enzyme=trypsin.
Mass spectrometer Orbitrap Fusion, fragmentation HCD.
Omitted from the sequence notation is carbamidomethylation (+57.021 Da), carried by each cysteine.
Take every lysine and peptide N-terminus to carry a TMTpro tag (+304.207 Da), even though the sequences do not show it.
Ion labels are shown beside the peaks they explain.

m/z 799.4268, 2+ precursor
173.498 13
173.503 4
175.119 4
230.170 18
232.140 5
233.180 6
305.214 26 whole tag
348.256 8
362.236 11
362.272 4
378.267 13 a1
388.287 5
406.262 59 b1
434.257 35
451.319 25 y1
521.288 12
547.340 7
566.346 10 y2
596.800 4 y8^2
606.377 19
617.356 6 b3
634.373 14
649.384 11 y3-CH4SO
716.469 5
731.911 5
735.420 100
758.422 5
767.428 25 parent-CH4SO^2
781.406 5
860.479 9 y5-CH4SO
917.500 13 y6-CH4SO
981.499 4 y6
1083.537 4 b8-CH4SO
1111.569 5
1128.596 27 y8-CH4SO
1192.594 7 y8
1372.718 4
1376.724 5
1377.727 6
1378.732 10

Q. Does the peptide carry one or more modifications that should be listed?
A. Yes, the peptide bears oxidation on M7.

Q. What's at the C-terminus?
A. That is lysine (K).

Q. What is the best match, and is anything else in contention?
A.
- TPNGPNM(ox)DK (98%)

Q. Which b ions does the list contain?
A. b1 and b3.

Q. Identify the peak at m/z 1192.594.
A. The peak at m/z 1192.594 is the ion y8, which here means the last 8 residues (PNGPNMDK), charge 1+.